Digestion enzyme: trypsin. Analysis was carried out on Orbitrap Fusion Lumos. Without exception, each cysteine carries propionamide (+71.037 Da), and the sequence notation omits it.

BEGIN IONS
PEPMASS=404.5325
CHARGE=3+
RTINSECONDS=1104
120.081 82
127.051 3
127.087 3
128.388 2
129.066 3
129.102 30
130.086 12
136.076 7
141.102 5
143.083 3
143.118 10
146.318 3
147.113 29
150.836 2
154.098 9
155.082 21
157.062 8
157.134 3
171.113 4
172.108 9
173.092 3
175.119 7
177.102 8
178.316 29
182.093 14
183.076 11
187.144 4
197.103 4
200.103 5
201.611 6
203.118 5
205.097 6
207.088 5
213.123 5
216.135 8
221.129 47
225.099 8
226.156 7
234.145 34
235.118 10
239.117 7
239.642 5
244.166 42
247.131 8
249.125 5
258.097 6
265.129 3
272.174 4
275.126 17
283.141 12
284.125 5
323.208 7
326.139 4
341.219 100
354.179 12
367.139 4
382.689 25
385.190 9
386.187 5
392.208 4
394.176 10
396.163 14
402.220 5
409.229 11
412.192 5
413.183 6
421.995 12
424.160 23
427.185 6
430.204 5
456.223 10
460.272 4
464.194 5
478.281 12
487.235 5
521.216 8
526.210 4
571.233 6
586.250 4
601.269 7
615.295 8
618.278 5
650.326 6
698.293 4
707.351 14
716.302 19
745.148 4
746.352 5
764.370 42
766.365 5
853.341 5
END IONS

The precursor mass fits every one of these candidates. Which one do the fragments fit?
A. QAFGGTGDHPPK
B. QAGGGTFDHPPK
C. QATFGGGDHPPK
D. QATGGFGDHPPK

Pick C, QATFGGGDHPPK. b and y ions matched to peaks: 8 for A, 7 for B, 13 for C and 9 for D.

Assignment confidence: 0.99
Peak labels: 120.08 -> F immonium | 129.10 -> y1-H2O | 130.09 -> y1-NH3 | 147.11 -> y1 | 155.08 -> int(AT-H2O) | 171.11 -> y3++ | 172.11 -> a2 | 173.09 -> int(AT) | 177.10 -> int(FG-CO) | 182.09 -> b2-H2O | 183.08 -> b2-NH3 | 200.10 -> b2 | 205.10 -> int(FG) | 221.13 -> int(TF-CO) | 226.16 -> y2-H2O | 235.12 -> int(HP) | 239.64 -> y4++ | 244.17 -> y2 | 249.13 -> int(TF) | 283.14 -> b3-H2O | 284.13 -> b3-NH3 | 323.21 -> y3-H2O | 341.22 -> y3 | 354.18 -> y7++ | 367.14 -> int(GGDH) | 382.69 -> y8++ | 427.19 -> b9-H2O++ | 456.22 -> y9++ | 478.28 -> y4 | 487.24 -> b5-H2O | 601.27 -> b7-H2O | 650.33 -> y6 | 707.35 -> y7 | 716.30 -> b8-H2O | 764.37 -> y8